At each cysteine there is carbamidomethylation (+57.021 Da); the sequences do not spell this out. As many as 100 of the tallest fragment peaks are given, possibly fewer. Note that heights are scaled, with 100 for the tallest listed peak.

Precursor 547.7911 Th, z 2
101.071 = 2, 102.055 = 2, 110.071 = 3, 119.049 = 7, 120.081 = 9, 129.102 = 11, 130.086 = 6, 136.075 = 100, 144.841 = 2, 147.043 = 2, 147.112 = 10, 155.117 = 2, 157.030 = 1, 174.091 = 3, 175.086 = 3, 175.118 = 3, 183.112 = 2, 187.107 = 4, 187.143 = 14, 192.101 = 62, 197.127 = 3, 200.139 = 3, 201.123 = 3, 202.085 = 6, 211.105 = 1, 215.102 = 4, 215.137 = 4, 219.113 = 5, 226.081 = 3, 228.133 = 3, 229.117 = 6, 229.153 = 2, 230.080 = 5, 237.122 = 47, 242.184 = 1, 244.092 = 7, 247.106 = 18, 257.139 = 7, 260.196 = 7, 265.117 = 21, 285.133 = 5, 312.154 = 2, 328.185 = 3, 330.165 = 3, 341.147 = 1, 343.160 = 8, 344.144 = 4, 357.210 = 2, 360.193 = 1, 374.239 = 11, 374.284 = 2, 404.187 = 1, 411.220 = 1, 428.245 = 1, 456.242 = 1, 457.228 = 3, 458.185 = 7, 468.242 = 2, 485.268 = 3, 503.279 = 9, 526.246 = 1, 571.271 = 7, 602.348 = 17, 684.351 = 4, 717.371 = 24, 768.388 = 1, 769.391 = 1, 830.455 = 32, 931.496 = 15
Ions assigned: 147.112 y1 +K, 260.196 y2 +I, 374.239 y3 +N, 503.279 y4 +E, 602.348 y5 +V, 717.371 y6 +D, 830.455 y7 +L, 931.496 y8 +T, 265.117 b2 +YT, 129.102 y1-H2O, 130.086 y1-NH3, 242.184 y2-H2O, 357.210 y3-NH3, 485.268 y4-H2O, 247.106 b2-H2O, 360.193 b3-H2O, 237.122 a2, 187.107 int. DV-CO, 187.143 int. TL-CO, 197.127 int. TL-H2O, 200.139 int. NI-CO, 201.123 int. LD-CO, 215.102 int. DV, 215.137 int. TL, 226.081 int. EN-H2O, 228.133 int. NI, 229.117 int. LD, 244.092 int. EN, 312.154 int. TLD-H2O, 328.185 int. LDV, 330.165 int. TLD, 343.160 int. VEN, 344.144 int. DVE, 456.242 int. VENI, 457.228 int. LDVE, 458.185 int. DVEN, 102.055 Imm-E, 136.075 Imm-Y
Leading candidate: YTLDVENIK
How sure: very strong, 99%
Alternative assignments: none in contention
PTMs: none
Formula: C49H79N11O17
Calculated monoisotopic mass: 1093.5655 Da
Intensity explained: 73%
Protein: Ribosomal 60S subunit protein L27A (DASC09_023840, A0AAV5QKB6)
Residues: 85-93
Observed mass: 1093.568 Da

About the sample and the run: The sample was taken from Saccharomycopsis capsularis. Experimental condition: strain: NRRL Y-17639; genotype: wild type; material: cells; medium: YPD agar; time: vegetative growth, 3 days. The proteins had been digested by trypsin. The instrument in this experiment was Q Exactive. The peak lists were processed by MaxQuant, which moves fragments of known charge to their 1+ m/z.